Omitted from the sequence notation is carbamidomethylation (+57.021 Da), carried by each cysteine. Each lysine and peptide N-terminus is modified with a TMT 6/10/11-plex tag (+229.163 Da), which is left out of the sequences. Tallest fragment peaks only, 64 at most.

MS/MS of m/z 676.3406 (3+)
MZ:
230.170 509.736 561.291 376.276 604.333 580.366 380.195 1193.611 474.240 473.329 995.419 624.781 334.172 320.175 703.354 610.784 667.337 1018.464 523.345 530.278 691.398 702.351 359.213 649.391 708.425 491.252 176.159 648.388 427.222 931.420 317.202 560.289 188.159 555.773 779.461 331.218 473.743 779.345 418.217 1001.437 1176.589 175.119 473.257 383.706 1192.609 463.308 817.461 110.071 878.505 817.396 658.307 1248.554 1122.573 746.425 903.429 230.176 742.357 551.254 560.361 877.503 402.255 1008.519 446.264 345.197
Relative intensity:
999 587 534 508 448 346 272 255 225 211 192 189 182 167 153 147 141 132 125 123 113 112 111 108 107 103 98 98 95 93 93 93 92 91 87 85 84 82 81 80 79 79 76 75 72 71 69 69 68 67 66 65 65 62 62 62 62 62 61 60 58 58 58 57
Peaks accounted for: intact tag (230.170) | a1 (331.218) | b1 (359.213) | y1 (376.276) | b4 2+ (380.195) | b7 2+ (509.736) | y2 (523.345) | b8-H2O 2+ (551.254) | y3 (580.366) | b9 2+ (624.781) | y4-NH3 (691.398) | y4 (708.425) | b4-NH3 (742.357) | y5 (779.461) | b6 (903.429) | b7-NH3 (1001.437) | b7 (1018.464) | b9 (1248.554)
First choice: EREDSGDTEAQGFK, probability 0.99
Modified residues: only the fixed ones
Chemical formula: C79[13C]8H137N21[15N]2O32
Precursor error: -0.5 ppm
Bonds covered: 9 of 13
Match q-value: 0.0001
Residues whose order the peaks leave open: R2-D4, S5-G6, T8-E9

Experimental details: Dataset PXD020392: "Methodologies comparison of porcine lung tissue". The sample was obtained from Sus scrofa domesticus. Sample details: material: lung tissue; tmt mix: control and hydrogen sulfide inhalation lung samples; fraction: fraction 4. The protease here was trypsin. Instrument: Orbitrap Fusion Lumos (fragmentation by HCD).